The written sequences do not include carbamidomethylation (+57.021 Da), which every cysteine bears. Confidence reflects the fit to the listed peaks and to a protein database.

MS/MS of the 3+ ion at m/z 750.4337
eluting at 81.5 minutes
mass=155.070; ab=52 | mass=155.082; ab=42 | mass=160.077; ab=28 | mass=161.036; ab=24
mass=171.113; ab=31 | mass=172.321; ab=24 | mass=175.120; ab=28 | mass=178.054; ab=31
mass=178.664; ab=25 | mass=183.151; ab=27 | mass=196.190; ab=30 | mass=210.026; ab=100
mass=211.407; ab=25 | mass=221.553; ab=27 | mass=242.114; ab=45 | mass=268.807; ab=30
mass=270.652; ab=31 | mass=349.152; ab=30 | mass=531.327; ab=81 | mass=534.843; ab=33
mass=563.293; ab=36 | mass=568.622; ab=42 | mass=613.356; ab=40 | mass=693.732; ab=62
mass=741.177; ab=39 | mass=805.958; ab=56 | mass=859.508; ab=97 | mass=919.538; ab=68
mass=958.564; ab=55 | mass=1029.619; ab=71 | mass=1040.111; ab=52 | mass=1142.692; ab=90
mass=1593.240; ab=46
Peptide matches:
1) VAPGSPLEDIKLAVNTIGSLVR [high, 90%]
Modifications: none | Formula: C100H173N27O31 | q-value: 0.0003 | Protein's organism: Arabidopsis thaliana | Measured neutral mass: 2248.279 Da | Order not shown by the fragments: V1-A2, P3-S5, P6-K11, N15-I17, G18-V21
Peak annotations:
155.082	internal PG
171.113	b2
175.120	y1
242.114	internal PGS
531.327	y5
693.732	y20+++
805.958	y15-NH3++
859.508	y8
919.538	y17++
958.564	y9
1029.619	y10
1040.111	y20++
1142.692	y11

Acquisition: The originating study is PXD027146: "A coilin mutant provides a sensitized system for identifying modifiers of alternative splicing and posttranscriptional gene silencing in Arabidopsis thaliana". The specimen is from Arabidopsis thaliana. Digestion enzyme: trypsin. Setup: Q Exactive, HCD.